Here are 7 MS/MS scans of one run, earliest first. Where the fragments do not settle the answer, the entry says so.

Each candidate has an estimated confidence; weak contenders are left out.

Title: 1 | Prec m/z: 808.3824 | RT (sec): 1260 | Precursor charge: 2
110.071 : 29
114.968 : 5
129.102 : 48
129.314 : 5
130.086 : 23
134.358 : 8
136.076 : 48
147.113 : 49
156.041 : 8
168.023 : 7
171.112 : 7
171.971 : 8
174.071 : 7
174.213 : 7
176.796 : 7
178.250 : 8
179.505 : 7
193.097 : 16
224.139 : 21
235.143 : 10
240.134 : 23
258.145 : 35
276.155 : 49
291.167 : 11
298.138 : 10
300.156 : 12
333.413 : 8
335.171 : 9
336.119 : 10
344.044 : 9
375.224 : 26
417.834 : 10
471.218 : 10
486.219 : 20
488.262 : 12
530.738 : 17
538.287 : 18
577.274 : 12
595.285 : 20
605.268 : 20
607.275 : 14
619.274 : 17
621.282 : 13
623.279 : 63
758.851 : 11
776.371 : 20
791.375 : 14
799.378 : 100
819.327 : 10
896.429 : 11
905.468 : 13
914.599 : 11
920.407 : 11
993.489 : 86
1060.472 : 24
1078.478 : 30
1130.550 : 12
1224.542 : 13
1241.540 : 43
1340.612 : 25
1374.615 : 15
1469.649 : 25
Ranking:
1) [Acetyl]-AKEDHPEASAYVEK: highly likely
Fragment ions:
mz,ion
110.07,imm(H)
129.10,y1-H2O
130.09,y1-NH3
136.08,imm(Y)
147.11,y1
224.14,b2-H2O
258.15,y2-H2O
276.16,y2
298.14,internal PEA
375.22,y3
486.22,b4
530.74,b10-H2O++
538.29,y4
595.29,a5
605.27,b5-H2O
619.27,internal PEASAY
623.28,b5
799.38,p-H2O++
896.43,y8
920.41,b8
993.49,y9
1060.47,b10-H2O
1078.48,b10
1130.55,y10
1241.54,b11
1340.61,b12
1374.62,y12
1469.65,b13

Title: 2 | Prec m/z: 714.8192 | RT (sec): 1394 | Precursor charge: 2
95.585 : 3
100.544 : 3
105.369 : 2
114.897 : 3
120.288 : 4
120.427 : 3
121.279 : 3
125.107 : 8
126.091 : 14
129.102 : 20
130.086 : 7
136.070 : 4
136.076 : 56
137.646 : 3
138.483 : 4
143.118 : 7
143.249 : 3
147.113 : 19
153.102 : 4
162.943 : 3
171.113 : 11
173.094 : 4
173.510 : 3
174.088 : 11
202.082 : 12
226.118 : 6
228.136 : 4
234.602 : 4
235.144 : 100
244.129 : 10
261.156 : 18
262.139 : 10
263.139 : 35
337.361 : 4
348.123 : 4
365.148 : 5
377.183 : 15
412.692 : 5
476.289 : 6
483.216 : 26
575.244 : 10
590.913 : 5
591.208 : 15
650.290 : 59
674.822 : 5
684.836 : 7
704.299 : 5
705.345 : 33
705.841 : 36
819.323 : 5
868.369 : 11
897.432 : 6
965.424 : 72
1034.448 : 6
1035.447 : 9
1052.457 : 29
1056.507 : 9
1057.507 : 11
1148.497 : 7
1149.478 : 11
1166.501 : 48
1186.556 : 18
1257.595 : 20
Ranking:
1) YVNSPM[Dioxidation]SQDIDK: highly likely
Fragment ions:
mz,ion
129.10,y1-H2O
130.09,y1-NH3
136.08,imm(Y)
147.11,y1
174.09,internal NS-CO
202.08,internal NS
235.14,a2
244.13,y2-H2O
262.14,y2
263.14,b2
348.12,internal SPM[Dioxidation]
377.18,b3
483.22,y8++
575.24,y10-NH3++
591.21,internal PM[Dioxidation]SQD
705.35,y6
868.37,y7
965.42,y8
1034.45,y9-H2O
1052.46,y9
1148.50,y10-H2O
1149.48,b10-H2O
1166.50,y10

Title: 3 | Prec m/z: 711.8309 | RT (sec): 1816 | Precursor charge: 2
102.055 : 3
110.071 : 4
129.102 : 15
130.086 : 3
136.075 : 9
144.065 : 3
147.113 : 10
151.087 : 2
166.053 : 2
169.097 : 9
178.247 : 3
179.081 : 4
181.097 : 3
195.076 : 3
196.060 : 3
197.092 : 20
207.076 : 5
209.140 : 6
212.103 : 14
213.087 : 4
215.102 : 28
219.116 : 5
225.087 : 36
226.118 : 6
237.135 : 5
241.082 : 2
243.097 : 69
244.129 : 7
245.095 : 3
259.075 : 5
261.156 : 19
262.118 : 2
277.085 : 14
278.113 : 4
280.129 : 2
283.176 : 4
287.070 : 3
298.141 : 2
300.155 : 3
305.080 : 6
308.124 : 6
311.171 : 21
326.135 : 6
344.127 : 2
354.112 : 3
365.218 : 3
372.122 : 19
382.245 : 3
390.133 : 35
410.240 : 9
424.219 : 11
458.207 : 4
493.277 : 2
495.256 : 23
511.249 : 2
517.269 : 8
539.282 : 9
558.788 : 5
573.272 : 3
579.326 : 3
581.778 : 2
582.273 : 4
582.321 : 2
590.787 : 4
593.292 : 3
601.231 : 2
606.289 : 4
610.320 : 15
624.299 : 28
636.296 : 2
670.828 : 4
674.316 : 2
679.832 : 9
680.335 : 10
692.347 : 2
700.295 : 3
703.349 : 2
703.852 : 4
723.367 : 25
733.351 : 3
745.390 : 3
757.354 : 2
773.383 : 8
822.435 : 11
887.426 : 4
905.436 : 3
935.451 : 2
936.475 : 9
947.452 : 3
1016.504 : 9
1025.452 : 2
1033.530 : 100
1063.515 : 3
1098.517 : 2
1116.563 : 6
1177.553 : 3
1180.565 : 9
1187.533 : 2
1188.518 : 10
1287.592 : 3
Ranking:
1) [Acetyl]-AEM[Oxidation]PNVVEAYNK: highly likely
Fragment ions:
mz,ion
102.06,imm(E)
129.10,y1-H2O
130.09,y1-NH3
136.08,imm(Y)
147.11,y1
212.10,internal PN
215.10,a2
225.09,b2-H2O
243.10,b2
244.13,y2-NH3
245.10,internal M[Oxidation]P
259.08,internal EM[Oxidation]-H2O
261.16,y2
277.09,internal EM[Oxidation]
278.11,internal YN
300.16,internal VEA
311.17,internal PNV
326.14,b3-CH4SO
372.12,b3-H2O
390.13,b3
410.24,internal PNVV
424.22,y3
458.21,internal M[Oxidation]PNV
495.26,y4
517.27,y9++
539.28,internal PNVVE
558.79,y10-CH4SO++
581.78,y10-H2O++
582.27,y10-NH3++
590.79,y10++
601.23,b5
606.29,y5-H2O
610.32,internal PNVVEA
624.30,y5
636.30,b6-CH4SO
679.83,p-CH4SO++
680.34,p-CH4SO++ 13C
700.30,b6
723.37,y6
822.44,y7
935.45,b9-CH4SO
936.48,y8
1016.50,y9-NH3
1033.53,y9
1116.56,y10-CH4SO
1180.57,y10

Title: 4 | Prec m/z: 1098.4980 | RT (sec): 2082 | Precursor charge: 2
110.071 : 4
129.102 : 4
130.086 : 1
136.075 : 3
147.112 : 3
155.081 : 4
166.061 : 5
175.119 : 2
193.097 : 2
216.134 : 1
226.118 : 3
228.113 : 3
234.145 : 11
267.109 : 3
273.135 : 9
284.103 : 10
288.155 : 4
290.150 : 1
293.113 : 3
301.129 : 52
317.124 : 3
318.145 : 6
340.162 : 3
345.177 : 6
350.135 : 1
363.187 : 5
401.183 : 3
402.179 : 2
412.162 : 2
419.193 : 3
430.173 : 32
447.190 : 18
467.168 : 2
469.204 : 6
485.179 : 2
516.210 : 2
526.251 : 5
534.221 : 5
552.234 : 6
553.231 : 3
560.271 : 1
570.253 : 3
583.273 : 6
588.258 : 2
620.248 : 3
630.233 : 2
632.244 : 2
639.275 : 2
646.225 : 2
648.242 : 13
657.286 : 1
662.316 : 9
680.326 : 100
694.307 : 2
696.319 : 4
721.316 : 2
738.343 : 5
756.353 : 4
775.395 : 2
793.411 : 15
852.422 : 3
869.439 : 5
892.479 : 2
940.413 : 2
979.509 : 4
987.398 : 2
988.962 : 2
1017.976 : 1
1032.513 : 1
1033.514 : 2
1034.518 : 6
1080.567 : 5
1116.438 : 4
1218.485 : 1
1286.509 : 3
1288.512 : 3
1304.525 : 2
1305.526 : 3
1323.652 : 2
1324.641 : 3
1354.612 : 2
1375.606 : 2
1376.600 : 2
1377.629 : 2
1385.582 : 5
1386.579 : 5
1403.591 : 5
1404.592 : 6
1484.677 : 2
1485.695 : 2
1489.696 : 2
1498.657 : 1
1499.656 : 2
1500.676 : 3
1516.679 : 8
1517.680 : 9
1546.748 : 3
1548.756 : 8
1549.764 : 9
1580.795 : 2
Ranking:
1) YHEW[Dioxidation]PQNETSVIPGYESK: highly likely
Fragment ions:
mz,ion
110.07,imm(H)
129.10,y1-H2O
130.09,y1-NH3
136.08,imm(Y)
147.11,y1
155.08,internal PG
216.13,y2-H2O
226.12,internal PQ
234.15,y2
267.11,internal HE
273.14,a2
288.16,internal TSV
293.11,internal YE
301.13,b2
318.15,internal PGY
340.16,internal PQN
345.18,y3-H2O
350.14,internal GYE
363.19,y3
402.18,a3
412.16,b3-H2O
430.17,b3
447.19,internal PGYE
467.17,internal HEW[Dioxidation]-H2O
469.20,internal PQNE
485.18,internal HEW[Dioxidation]
526.25,y4
534.22,internal PGYES
570.25,internal PQNET
583.27,y5
620.25,a4
630.23,b4-H2O
648.24,b4
657.29,internal PQNETS
680.33,y6
775.40,y7-H2O
793.41,y7
892.48,y8
979.51,y9
987.40,b7
1080.57,y10
1116.44,b8
1286.51,b10-H2O
1304.53,b10
1305.53,b10 13C
1323.65,y12
1385.58,b11-H2O
1386.58,b11-H2O 13C
1403.59,b11
1404.59,b11 13C
1498.66,b12-H2O
1499.66,b12-NH3
1516.68,b12
1517.68,b12 13C
1548.76,y14
1549.76,y14 13C

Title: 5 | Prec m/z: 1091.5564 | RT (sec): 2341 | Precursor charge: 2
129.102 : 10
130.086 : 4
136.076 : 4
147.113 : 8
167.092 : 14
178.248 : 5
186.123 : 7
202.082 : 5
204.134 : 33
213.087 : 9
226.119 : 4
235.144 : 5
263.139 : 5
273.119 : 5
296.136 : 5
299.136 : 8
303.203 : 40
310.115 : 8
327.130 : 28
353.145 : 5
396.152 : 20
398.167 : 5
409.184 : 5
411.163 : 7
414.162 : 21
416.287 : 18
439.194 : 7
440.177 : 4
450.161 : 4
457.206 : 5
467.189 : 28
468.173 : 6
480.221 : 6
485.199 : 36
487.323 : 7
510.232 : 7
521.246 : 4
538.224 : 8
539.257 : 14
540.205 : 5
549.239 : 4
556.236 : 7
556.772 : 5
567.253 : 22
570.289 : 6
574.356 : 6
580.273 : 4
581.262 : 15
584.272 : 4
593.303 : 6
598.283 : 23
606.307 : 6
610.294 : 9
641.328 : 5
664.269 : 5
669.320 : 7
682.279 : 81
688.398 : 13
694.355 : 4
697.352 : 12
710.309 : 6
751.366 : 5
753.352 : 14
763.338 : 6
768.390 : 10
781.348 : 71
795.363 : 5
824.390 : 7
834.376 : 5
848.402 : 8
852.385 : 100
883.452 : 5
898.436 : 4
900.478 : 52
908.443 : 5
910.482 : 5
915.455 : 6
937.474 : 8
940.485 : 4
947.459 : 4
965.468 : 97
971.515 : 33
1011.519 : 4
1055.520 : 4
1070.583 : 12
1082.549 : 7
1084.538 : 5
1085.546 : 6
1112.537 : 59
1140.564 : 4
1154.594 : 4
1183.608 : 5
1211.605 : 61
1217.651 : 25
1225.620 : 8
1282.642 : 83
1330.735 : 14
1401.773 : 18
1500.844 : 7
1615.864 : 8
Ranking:
1) AAETH[Carbamidomethyl]DVAIFVAPDNSAIVGK: about even
2) [Carbamidomethyl]-AAETHDVAIFVAPDNSAIVGK: less likely
Fragment ions, assuming the first:
mz,ion
129.10,y1-H2O
130.09,y1-NH3
147.11,y1
186.12,y2-H2O
202.08,internal NS
204.13,y2
213.09,internal PD
273.12,internal NSA
296.14,internal TH[Carbamidomethyl]
303.20,y3
310.12,internal H[Carbamidomethyl]D
327.13,internal PDN
398.17,internal APDN
409.18,internal H[Carbamidomethyl]DV
411.16,internal TH[Carbamidomethyl]D
414.16,internal PDNS
416.29,y4
480.22,internal H[Carbamidomethyl]DVA
485.20,internal PDNSA
487.32,y5
510.23,internal TH[Carbamidomethyl]DV
539.26,a5
540.21,internal ETH[Carbamidomethyl]D
549.24,b5-H2O
556.77,b10++
567.25,b5
574.36,y6
598.28,internal PDNSAI
606.31,b11++
664.27,b6-H2O
682.28,b6
688.40,y7
753.35,a7
763.34,b7-H2O
781.35,b7
824.39,a8
834.38,b8-H2O
848.40,b16++
852.39,b8
883.45,y9-NH3
900.48,y9
937.47,a9
947.46,b9-H2O
965.47,b9
971.52,y10
1011.52,y19-H2O++
1070.58,y11
1082.55,p-H2O++
1084.54,a10
1085.55,a10 13C
1112.54,b10
1183.61,a11
1211.61,b11
1217.65,y12
1282.64,b12
1330.74,y13
1401.77,y14
1500.84,y15
1615.86,y16

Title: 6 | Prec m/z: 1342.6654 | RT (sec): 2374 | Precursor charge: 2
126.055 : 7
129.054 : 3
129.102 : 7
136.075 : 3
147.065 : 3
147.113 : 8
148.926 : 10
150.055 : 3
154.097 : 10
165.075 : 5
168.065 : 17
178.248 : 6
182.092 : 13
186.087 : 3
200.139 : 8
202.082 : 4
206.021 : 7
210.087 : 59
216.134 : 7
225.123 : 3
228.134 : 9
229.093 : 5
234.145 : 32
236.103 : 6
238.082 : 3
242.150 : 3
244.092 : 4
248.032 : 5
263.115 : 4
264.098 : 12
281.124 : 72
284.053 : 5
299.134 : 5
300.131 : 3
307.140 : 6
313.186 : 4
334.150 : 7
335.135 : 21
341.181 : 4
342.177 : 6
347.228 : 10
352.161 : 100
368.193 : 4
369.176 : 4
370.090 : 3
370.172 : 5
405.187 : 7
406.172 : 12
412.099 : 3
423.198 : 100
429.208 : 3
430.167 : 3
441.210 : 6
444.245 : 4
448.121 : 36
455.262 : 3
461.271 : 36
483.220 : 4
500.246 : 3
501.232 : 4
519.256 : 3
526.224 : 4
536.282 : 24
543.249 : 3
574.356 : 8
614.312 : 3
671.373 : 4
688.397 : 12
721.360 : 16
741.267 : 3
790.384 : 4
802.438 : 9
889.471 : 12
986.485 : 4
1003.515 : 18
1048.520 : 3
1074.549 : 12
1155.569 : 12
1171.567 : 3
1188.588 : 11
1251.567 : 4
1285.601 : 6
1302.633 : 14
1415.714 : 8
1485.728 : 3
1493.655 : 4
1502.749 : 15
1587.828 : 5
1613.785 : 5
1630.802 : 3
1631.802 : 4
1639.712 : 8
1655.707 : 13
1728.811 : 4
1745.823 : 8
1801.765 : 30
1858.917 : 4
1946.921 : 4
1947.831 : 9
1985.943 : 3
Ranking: not identified

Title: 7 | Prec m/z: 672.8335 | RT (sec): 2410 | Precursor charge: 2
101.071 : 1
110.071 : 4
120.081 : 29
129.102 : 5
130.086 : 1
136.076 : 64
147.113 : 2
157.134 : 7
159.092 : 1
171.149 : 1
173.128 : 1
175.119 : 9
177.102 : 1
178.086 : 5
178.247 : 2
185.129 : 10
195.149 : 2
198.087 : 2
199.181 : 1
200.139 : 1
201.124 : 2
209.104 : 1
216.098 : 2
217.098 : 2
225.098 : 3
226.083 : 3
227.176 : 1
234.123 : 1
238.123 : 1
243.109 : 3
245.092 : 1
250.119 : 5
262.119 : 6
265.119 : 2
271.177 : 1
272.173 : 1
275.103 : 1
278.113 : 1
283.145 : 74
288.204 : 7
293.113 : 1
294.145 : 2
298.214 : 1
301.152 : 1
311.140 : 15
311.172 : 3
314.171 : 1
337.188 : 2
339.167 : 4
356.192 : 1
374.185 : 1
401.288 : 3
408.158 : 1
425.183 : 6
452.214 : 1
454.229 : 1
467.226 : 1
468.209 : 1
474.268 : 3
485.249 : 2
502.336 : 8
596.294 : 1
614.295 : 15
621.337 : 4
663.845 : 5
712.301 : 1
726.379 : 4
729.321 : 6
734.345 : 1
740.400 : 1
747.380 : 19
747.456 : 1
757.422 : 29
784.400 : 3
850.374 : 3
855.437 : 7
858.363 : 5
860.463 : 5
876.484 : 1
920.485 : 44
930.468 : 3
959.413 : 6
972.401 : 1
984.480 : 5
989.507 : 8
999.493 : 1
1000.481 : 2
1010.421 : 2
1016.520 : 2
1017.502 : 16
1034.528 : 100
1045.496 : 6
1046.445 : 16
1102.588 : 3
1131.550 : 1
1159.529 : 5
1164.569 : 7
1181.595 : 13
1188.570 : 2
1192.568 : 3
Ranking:
1) YFNYN[Ammonia-loss]ASTILR: more likely than not
Fragment ions:
mz,ion
120.08,imm(F)
136.08,imm(Y)
175.12,y1
199.18,internal IL-CO
227.18,internal IL
234.12,internal FN-CO
250.12,internal NY-CO
262.12,internal FN
271.18,y2-NH3
278.11,internal NY
283.15,a2
288.20,y2
311.14,b2
401.29,y3
408.16,b3-NH3
425.18,b3
502.34,y4
740.40,y7-NH3
757.42,y7
920.49,y8
1016.52,y9-H2O
1017.50,y9-NH3
1034.53,y9
1164.57,y10-NH3
1181.60,y10

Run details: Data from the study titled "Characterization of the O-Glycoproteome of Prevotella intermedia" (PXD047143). Sample origin: Prevotella intermedia ATCC 25611 = DSM 20706. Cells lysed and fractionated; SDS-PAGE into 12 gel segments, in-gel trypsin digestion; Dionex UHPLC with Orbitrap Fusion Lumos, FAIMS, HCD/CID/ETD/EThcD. The sample: strain: ATCC 25611. Enzyme: trypsin. The mass spectrometer used for acquisition was Orbitrap Fusion Lumos.